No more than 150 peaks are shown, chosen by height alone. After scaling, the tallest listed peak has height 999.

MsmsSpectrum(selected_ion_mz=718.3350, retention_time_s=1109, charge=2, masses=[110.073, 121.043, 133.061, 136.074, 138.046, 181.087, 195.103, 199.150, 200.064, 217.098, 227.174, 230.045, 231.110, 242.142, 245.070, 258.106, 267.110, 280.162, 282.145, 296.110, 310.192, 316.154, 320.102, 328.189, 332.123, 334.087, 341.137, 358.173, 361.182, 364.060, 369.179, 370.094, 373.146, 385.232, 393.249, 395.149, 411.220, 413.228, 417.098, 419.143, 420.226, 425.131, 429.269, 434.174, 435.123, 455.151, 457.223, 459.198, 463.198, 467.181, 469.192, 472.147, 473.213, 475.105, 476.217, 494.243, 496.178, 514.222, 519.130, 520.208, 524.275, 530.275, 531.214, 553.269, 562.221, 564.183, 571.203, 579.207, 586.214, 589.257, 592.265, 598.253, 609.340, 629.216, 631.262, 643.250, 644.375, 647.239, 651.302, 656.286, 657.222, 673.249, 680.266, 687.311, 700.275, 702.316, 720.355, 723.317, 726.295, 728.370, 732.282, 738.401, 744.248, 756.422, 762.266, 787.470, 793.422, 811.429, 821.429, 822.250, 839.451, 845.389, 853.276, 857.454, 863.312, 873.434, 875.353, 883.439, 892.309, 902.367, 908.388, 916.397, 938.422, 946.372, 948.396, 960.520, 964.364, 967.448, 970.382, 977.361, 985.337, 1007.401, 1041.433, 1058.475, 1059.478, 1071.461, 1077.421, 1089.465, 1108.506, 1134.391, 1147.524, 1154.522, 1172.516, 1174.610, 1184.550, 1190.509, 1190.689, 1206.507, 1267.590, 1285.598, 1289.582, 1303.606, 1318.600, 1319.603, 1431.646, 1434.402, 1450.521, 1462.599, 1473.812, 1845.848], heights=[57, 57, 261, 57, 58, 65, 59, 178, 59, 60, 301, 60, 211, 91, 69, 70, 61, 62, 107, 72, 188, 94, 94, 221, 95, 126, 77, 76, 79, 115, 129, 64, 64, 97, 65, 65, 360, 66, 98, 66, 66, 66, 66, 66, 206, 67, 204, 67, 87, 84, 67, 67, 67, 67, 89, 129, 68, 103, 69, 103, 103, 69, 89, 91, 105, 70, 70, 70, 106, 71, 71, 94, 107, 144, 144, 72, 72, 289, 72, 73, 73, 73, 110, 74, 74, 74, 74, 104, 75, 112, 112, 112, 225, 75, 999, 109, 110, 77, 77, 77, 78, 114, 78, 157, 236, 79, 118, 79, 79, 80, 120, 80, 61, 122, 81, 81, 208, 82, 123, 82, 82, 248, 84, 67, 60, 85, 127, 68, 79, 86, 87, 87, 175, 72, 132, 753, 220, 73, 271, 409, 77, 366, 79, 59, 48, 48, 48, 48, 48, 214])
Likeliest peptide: IITTPTETCDDIN (confidence 0.99)
Mods: none
Monoisotopic mass: 1434.6548 Da
Explained intensity: 18%
Bond coverage: 6 of 12
Taxon: Homo sapiens
Precursor neutral mass: 1434.655 Da
What each peak is:
- 133.061: y(1)
- 227.174: b(2)
- 429.269: b(4)
- 579.207: y(5)
- 680.266: y(6)
- 738.401: b(7)-18
- 756.422: b(7)
- 839.451: b(8)-18
- 857.454: b(8)
- 1007.401: y(9)
- 1172.516: b(11)-18
- 1190.509: b(11)
- 1285.598: b(12)-18
- 1303.606: b(12)

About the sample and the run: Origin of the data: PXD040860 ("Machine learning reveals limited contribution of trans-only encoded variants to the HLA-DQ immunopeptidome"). Sample: Homo sapiens. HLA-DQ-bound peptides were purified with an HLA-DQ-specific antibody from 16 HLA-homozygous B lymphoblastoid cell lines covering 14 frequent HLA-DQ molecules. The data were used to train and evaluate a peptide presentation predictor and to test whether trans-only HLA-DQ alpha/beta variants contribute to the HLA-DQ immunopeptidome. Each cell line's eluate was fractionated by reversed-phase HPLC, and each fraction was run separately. Sample conditions: run type: fraction series; strain: IHW09052; material: HLA-homozygous B lymphoblastoid cells; medium: RPMI with 15% fetal bovine serum and sodium pyruvate; extract: HLA-DQ-bound peptides (SPVL3 antibody affinity eluate); fraction: RP-HPLC fraction 19. These are peptides measured without any protease digest. Mass spectrometer used: TripleTOF 5600.